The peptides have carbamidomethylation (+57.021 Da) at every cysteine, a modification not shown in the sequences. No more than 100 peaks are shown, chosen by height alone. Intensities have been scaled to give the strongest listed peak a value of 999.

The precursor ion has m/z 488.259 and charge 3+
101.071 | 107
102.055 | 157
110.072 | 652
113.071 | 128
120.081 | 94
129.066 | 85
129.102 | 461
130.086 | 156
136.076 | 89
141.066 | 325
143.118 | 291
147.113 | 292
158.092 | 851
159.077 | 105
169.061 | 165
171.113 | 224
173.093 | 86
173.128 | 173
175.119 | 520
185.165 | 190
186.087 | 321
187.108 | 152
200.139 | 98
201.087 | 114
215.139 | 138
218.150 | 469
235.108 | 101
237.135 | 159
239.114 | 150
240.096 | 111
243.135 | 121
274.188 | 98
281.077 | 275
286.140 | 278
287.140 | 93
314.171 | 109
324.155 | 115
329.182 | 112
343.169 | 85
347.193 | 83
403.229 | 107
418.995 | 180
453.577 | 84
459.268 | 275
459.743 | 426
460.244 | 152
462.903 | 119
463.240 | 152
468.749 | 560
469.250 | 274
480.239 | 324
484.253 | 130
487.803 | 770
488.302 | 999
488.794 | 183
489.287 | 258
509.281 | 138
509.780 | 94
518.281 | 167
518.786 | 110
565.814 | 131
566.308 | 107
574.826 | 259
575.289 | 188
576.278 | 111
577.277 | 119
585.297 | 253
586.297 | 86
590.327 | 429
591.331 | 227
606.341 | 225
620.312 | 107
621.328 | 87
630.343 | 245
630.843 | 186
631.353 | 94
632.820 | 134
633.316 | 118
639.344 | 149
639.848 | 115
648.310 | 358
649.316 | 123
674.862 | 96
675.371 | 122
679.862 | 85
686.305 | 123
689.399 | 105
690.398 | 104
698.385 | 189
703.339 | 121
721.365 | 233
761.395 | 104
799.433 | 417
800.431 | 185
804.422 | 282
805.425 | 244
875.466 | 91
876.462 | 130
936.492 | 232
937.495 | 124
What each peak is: imm. E = 102.055 | imm. H = 110.072 | y1-H2O = 129.102 | y1-NH3 = 130.086 | y1 = 147.113 | a2 = 158.092 | b2-NH3 = 169.061 | b2 = 186.087 | y2-H2O = 200.139 | y2 = 218.150 | int(AEL) = 314.171 | y3-H2O = 329.182 | y3 = 347.193 | y8-H2O^2+ = 459.743 | y8-H2O^2+ iso1 = 460.244 | y8^2+ = 468.749 | y8^2+ iso1 = 469.250 | y4 = 484.253 | y9^2+ = 518.281 | y9^2+ iso1 = 518.786 | y10-H2O^2+ = 565.814 | y10-NH3^2+ = 566.308 | y10^2+ = 574.826 | y5 = 585.297 | y5 iso1 = 586.297 | y11-H2O^2+ = 630.343 | y11-H2O^2+ iso1 = 630.843 | y11^2+ = 639.344 | y11^2+ iso1 = 639.848 | y12^2+ = 674.862 | y6 = 698.385 | y7 = 799.433 | y7 iso1 = 800.431 | y8 = 936.492 | y8 iso1 = 937.495
Proposed peptides:
1. NAELVHTLTHEAK [very strong]
Cleavages seen: 12 of 12
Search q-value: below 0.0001
Species: Frankia alni
Observed mass: 1461.755 Da
Order not fixed by the main ion series: none
Likely interfering peptide: VADVGSSIAR, charge 2, m/z 487.77; its peaks: b2 = 171.113 | y1 = 175.119 | b3 = 286.140 | y6 = 590.327 | y7 = 689.399 | y8 = 804.422

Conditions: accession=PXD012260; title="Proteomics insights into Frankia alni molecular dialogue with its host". Sample species: Frankia alni ACN14a. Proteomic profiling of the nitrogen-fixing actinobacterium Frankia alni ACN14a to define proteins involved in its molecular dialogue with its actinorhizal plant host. Experimental condition: strain: ACN14a. Enzyme used for proteolysis: trypsin. MS used: Q Exactive.